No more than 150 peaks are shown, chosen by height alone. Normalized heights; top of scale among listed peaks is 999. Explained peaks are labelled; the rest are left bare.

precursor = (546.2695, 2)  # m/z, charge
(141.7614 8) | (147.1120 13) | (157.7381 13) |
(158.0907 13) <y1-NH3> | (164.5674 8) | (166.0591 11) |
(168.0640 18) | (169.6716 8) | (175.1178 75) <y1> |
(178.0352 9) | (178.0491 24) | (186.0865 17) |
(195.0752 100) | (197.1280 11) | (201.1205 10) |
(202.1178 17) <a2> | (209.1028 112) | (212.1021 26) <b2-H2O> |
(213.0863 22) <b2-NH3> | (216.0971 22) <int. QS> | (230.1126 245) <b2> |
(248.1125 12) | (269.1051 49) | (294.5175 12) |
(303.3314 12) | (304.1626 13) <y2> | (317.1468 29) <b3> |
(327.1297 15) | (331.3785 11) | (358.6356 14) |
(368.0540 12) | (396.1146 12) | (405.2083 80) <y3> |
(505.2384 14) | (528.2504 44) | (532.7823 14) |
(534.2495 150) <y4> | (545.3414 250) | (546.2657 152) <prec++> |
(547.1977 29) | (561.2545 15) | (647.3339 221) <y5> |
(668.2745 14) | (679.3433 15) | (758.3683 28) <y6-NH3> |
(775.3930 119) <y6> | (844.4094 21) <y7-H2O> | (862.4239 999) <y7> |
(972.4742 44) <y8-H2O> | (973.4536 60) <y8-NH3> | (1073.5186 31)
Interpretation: TQSQLETER (near certain, 99%)
PTMs: none | Chemical formula: C43H74N14O19 | Mass error: -0.9 ppm | Matched intensity: 71% | Bonds covered: 7 of 8 | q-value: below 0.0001 | Organism: Homo sapiens | Cleavage: one end was not made by the enzyme | Order taken from the database: T1-Q2

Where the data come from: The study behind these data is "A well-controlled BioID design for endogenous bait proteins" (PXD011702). The sample material stems from Homo sapiens. Recorded for this sample: strain: HCT116; material: cells; treatment: doxorubicin and biotin; dose: doxorubicin 1 µM; biotin 50 µM; time: 24 h; medium: McCoy's 5A with dialyzed FBS; extract: streptavidin enrichment of biotinylated proteins. Peptides were produced with trypsin as the protease. These spectra were measured on Q Exactive. Peaks come from MaxQuant's processed lists, in which most multiply charged fragments are given as 1+.